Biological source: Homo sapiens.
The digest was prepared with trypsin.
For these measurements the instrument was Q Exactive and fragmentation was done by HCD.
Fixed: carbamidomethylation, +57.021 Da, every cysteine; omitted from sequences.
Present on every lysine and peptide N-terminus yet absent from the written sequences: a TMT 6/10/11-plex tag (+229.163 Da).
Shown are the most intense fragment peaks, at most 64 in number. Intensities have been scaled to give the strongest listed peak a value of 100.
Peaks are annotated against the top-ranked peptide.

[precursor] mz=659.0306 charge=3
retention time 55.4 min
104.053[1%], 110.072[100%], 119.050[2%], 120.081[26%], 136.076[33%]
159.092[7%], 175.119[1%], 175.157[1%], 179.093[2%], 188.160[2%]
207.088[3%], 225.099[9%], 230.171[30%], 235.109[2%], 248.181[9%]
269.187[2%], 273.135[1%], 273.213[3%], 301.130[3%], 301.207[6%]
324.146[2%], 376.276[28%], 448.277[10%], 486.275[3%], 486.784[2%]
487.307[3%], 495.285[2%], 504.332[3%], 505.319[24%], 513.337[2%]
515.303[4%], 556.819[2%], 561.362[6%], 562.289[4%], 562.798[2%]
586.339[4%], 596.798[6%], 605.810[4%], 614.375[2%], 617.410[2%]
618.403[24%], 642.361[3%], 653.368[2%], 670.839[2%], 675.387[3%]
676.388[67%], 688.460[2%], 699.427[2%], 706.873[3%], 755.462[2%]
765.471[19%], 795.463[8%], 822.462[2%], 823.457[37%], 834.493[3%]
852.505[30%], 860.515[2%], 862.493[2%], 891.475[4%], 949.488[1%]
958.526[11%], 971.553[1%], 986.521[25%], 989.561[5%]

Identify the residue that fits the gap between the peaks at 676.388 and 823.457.
The spacing of 147.069 matches phenylalanine (F), whose residue mass is 147.068.

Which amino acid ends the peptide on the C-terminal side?
Lysine (K)

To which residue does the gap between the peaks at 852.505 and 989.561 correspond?
That is a gap of 137.056, so it matches histidine (H) (residue mass 137.059).

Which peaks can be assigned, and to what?
376.276 is y1 +K; 505.319 is y2 +E; 618.403 is y3 +L; 765.471 is y4 +F; 852.505 is y5 +S; 989.561 is y6 +H; 495.285 is y6 2+; 301.207 is b1 +A; 448.277 is b2 +F; 561.362 is b3 +L; 676.388 is b4 +D; 823.457 is b5 +F; 986.521 is b6 +Y; 562.289 is b7 2+ +H; 605.810 is b8 2+ +S; 487.307 is y2-H2O; 834.493 is y5-H2O; 971.553 is y6-H2O; 273.213 is a1; 795.463 is a5; 958.526 is a6; 207.088 is int(HS-H2O); 225.099 is int(HS); 235.109 is int(SF); 273.135 is int(YH-CO); 301.130 is int(YH); 110.072 is imm(H); 120.081 is imm(F); 136.076 is imm(Y); 230.171 is tag ion

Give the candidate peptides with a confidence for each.
AFLDFYHSFLEK, 0.99

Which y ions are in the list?
y1, y2, y3, y4, y5 and y6.

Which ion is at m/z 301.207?
The peak at m/z 301.207 is the ion b1, which here means the first residue (A), charge 1+.

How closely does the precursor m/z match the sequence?
Calculated m/z 659.0292 implies an error of +2.2 ppm.